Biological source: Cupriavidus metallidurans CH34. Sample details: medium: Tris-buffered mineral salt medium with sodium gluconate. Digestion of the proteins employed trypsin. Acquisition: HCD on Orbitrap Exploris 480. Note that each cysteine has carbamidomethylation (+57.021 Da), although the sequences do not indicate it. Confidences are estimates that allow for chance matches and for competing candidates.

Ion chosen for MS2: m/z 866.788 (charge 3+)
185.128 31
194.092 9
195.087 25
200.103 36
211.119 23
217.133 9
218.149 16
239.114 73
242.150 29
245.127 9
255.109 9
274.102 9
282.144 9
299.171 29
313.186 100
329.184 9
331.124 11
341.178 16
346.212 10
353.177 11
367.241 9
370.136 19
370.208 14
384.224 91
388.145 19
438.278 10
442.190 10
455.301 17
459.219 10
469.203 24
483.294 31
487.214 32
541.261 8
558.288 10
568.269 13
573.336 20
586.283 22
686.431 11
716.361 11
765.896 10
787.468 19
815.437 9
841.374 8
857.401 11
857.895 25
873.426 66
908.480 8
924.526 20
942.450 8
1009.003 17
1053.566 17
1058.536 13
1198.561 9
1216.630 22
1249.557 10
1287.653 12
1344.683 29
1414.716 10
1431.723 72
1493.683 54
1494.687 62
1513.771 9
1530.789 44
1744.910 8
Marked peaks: y2+ +AK = 218.149 | y3+ +Q = 346.212 | y5+ +NL = 573.336 | y7+ +TI = 787.468 | y8+ +H = 924.526 | y9+ +E = 1053.566 | y10+ +Y = 1216.630 | y11+ +A = 1287.653 | y12+ +G = 1344.683 | y13+ +S = 1431.723 | y13++ = 716.361 | y14+ +V = 1530.789 | y14++ = 765.896 | y15++ +V = 815.437 | y20++ = 1009.003 | y21++ +V = 1058.536 | b2+ +AL = 185.128 | b3+ +Q = 313.186 | b4+ +A = 384.224 | b5+ +V = 483.294 | y3-NH3+ = 329.184 | y14-NH3+ = 1513.771 | a5+ = 455.301 | internal QA = 200.103 | internal HT-CO = 211.119 | internal HT = 239.114 | internal LQ = 242.150 | internal SAD = 274.102 | internal QAV = 299.171 | internal GSAD = 331.124
Sequences that fit:
1. ALQAVVGGSADVVSGAYEHTINLQAK (firm, 99%)
Modified residues: none
Chemical formula: C113H184N32O38
Backbone bonds with an ion: 17 of 25
From protein: ABC-type transporter, periplasmic component (Rmet_2122, Q1LLH5)
Organism: Cupriavidus metallidurans
Observed mass: 2597.342 Da
Residues the ladder does not order: A1-L2, G7-D11, T20-I21, N22-L23, A25-K26